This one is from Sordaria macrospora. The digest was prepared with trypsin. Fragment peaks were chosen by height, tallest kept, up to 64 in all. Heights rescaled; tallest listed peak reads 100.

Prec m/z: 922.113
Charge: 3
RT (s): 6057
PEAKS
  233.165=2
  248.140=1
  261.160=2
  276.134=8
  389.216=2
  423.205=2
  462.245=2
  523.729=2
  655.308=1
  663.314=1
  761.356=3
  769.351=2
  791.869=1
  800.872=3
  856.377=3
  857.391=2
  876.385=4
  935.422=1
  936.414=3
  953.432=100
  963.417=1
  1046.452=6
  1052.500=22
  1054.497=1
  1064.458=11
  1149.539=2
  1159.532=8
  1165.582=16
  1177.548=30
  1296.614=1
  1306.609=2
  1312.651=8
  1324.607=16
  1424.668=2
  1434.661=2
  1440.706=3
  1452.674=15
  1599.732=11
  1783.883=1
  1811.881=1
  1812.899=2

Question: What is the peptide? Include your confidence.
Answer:
1) SAFRPSDDSTLFQFLVPSNMMFAR [0.99]

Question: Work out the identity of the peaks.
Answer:
  655.31 y(5)
  769.35 y(6)
  856.38 y(7)
  953.43 y(8)
  1052.50 y(9)
  1165.58 y(10)
  1312.65 y(11)
  1440.71 y(12)
  462.25 b(4)
  761.36 b(7)
  876.39 b(8)
  963.42 b(9)
  1064.46 b(10)
  1177.55 b(11)
  1324.61 b(12)
  1452.67 b(13)
  1599.73 b(14)
  1811.88 b(16)
  935.42 y(8)-H2O
  936.41 y(8)-NH3
  1783.88 y(15)-H2O
  1046.45 b(10)-H2O
  523.73 b(10)-H2O 2+
  1159.53 b(11)-H2O
  1306.61 b(12)-H2O
  1434.66 b(13)-H2O
  791.87 b(14)-NH3 2+
  1296.61 a(12)
  1424.67 a(13)
  233.17 int LF-CO
  248.14 int FQ-CO
  261.16 int LF
  276.13 int FQ
  389.22 int LFQ
  423.21 int FQF
  1812.90 b(16) 13C

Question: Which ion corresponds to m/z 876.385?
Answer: m/z 876.385 = b(8); the first 8 residues (SAFRPSDD), charge 1+.

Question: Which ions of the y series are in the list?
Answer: y5, y6, y7, y8, y9, y10, y11 and y12.